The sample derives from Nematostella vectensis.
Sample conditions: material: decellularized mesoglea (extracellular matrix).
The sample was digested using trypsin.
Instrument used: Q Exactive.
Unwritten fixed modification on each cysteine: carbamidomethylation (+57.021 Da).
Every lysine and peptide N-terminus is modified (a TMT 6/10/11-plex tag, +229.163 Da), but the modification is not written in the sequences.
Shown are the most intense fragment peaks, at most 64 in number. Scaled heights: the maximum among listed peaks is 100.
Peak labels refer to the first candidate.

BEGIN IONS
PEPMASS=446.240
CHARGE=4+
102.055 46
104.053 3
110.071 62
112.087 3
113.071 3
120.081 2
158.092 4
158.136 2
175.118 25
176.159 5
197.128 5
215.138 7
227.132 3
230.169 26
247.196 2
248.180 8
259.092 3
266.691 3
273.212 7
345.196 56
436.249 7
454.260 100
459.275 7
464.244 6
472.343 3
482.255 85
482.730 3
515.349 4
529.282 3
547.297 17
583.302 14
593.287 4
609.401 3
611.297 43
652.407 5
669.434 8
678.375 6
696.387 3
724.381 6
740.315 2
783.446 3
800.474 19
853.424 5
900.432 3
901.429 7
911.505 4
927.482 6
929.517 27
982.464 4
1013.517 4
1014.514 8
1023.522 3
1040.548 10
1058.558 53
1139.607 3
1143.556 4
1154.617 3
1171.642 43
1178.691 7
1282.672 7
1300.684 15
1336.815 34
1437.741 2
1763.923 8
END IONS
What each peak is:
  175.118 y1 +R
  266.691 y2++ +K
  669.434 y3 +H
  800.474 y4 +M
  929.517 y5 +E
  1058.558 y6 +E
  1171.642 y7 +L
  1300.684 y8 +E
  1437.741 y9 +H
  345.196 b1 +D
  482.255 b2 +H
  611.297 b3 +E
  724.381 b4 +L
  853.424 b5 +E
  982.464 b6 +E
  158.092 y1-NH3
  515.349 y2-NH3
  652.407 y3-NH3
  783.446 y4-NH3
  911.505 y5-H2O
  1040.548 y6-H2O
  1154.617 y7-NH3
  1282.672 y8-H2O
  464.244 b2-H2O
  593.287 b3-H2O
  482.730 b6-H2O++
  454.260 a2
  583.302 a3
  696.387 a4
  259.092 internal EE
  102.055 imm. E
  104.053 imm. M
  110.071 imm. H
  112.087 imm. R-NH3
  230.169 cleaved tag
Likeliest peptide: DHELEEMHKR
Assignment confidence: very strong, 99%
Mods: only the fixed ones | Formula: C70[13C]8H126N20[15N]2O23S | Intensity explained: 80% | Cleavages seen: 9 of 9 | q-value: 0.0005 | Organism: Nematostella vectensis